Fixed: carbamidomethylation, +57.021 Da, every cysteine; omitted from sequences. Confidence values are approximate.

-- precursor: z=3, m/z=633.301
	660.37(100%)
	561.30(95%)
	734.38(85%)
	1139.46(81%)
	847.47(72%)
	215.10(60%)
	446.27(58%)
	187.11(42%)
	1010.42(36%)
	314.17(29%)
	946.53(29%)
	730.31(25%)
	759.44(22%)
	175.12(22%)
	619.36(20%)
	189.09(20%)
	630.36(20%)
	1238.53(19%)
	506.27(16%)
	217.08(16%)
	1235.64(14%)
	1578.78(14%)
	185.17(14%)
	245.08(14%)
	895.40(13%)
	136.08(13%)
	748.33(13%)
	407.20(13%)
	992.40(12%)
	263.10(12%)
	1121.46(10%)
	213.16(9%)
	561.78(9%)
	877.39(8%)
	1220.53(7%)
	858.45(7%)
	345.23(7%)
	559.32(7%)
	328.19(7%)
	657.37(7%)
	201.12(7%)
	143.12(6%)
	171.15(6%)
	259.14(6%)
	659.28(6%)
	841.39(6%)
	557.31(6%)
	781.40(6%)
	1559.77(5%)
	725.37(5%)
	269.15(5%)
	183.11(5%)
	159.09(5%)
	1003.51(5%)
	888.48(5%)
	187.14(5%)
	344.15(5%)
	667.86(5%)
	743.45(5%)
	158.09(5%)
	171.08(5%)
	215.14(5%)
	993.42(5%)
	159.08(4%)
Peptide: EEDRFAFDEVVDGITR 0.99
Calculated mass: 1896.8854 Da
Matched intensity: 61%
Cleavages seen: 8 of 15
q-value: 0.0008
Peaks accounted for:
	660.37(100%) [y(6)]
	561.30(95%) [y(5)]
	734.38(85%) [none]
	1139.46(81%) [b(9)]
	847.47(72%) [none]
	215.10(60%) [internal VD]
	446.27(58%) [y(4)]
	187.11(42%) [internal VD-CO]
	1010.42(36%) [b(8)]
	314.17(29%) [internal VVD]
	946.53(29%) [none]
	730.31(25%) [b(6)-H2O]
	759.44(22%) [y(7)]
	175.12(22%) [y(1)]
	619.36(20%) [none]
	189.09(20%) [none]
	630.36(20%) [none]
	1238.53(19%) [b(10)]
	506.27(16%) [none]
	217.08(16%) [internal ED-CO]
	1235.64(14%) [none]
	1578.78(14%) [none]
	185.17(14%) [none]
	245.08(14%) [internal ED]
	895.40(13%) [b(7)]
	136.08(13%) [none]
	748.33(13%) [b(6)]
	407.20(13%) [none]
	992.40(12%) [none]
	263.10(12%) [internal FD]
	1121.46(10%) [b(9)-H2O]
	213.16(9%) [none]
	561.78(9%) [none]
	877.39(8%) [b(7)-H2O]
	1220.53(7%) [b(10)-H2O]
	858.45(7%) [none]
	345.23(7%) [none]
	559.32(7%) [none]
	328.19(7%) [internal EVV]
	657.37(7%) [none]
	201.12(7%) [none]
	143.12(6%) [none]
	171.15(6%) [none]
	259.14(6%) [y(2)-NH3]
	659.28(6%) [b(5)-H2O]
	841.39(6%) [none]
	557.31(6%) [none]
	781.40(6%) [none]
	1559.77(5%) [none]
	725.37(5%) [none]
	269.15(5%) [none]
	183.11(5%) [none]
	159.09(5%) [none]
	1003.51(5%) [y(9)]
	888.48(5%) [y(8)]
	187.14(5%) [internal IT-CO]
	344.15(5%) [internal DEV]
	667.86(5%) [none]
	743.45(5%) [none]
	158.09(5%) [y(1)-NH3]
	171.08(5%) [none]
	215.14(5%) [internal IT]
	993.42(5%) [none]
	159.08(4%) [none]

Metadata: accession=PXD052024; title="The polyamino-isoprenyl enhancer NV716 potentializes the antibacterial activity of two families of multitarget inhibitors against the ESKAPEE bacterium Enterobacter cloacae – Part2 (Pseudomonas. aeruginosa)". The sample comes from Pseudomonas aeruginosa BWHPSA046. Proteolysis was carried out with trypsin. The peptides were measured on Q Exactive Plus. Charge deconvolution was applied to those fragments whose charge was readable.